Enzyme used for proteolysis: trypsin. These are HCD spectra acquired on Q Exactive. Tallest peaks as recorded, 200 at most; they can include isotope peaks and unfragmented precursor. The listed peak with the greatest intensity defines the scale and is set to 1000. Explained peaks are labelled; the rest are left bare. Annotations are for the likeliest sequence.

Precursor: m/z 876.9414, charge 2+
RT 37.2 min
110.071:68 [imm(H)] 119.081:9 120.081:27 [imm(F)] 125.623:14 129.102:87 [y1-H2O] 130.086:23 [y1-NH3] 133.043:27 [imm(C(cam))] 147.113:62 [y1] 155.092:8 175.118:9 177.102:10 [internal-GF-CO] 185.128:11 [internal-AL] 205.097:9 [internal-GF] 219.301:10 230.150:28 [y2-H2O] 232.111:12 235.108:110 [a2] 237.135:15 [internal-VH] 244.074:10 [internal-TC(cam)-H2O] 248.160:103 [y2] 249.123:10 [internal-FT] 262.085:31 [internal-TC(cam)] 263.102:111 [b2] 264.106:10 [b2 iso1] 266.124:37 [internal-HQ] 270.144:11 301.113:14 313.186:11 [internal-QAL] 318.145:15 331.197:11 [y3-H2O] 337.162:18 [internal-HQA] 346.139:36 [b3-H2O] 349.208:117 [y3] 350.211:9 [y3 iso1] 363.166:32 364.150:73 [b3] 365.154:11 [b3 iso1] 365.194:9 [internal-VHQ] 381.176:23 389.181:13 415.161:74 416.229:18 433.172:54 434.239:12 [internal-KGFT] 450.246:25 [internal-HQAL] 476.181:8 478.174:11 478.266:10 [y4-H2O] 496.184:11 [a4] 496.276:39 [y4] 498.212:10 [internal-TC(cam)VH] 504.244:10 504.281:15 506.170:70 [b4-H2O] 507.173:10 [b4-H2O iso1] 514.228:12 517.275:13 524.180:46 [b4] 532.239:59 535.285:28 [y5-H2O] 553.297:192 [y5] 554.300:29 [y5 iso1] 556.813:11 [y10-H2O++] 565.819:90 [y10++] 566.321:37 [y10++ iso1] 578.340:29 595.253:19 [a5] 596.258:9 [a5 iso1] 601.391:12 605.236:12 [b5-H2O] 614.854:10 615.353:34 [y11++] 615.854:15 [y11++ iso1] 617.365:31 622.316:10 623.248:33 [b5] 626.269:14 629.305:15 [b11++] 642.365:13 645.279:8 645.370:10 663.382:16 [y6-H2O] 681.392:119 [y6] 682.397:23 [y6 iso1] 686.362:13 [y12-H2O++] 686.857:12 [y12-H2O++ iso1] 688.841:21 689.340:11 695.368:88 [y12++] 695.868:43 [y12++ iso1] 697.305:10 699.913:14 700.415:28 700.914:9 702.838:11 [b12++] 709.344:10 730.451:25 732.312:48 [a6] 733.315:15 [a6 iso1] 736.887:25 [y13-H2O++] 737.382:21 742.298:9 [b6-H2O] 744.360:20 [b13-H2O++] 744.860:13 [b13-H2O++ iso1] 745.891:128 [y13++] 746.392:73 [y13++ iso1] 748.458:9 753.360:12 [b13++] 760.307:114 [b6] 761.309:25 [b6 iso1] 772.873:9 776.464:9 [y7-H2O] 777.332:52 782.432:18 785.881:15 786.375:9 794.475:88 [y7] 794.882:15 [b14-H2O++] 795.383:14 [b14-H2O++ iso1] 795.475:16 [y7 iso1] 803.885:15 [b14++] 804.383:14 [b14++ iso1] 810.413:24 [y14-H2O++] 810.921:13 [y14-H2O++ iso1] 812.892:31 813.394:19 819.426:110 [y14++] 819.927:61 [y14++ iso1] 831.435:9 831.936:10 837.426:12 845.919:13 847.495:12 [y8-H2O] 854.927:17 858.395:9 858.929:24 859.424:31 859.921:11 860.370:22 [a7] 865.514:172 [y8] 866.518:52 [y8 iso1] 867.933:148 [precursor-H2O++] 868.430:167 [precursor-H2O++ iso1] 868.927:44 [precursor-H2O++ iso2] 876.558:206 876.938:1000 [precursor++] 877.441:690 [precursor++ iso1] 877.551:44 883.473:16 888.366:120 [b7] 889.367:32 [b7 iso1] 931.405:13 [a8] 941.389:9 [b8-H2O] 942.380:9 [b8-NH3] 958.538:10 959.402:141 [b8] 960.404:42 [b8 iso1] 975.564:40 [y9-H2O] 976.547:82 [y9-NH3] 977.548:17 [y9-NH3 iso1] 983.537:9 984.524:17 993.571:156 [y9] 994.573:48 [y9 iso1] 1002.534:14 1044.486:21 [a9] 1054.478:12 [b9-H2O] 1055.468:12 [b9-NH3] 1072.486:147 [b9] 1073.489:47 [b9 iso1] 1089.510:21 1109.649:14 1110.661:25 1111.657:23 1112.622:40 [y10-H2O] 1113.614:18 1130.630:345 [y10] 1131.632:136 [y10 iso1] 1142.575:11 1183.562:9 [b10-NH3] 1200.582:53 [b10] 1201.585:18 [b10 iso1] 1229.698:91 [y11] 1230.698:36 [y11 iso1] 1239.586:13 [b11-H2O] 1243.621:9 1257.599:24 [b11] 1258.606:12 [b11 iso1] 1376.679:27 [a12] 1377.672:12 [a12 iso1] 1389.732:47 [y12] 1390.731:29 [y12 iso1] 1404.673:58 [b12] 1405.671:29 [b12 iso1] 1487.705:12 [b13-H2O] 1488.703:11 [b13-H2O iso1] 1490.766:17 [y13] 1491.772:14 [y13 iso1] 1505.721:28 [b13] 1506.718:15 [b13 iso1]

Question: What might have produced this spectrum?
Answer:
1) DFTC(cam)VHQALKGFTTK (very high)

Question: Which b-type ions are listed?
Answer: b2, b3, b4, b5, b6, b7, b8, b9, b10, b11, b12, b13 and b14.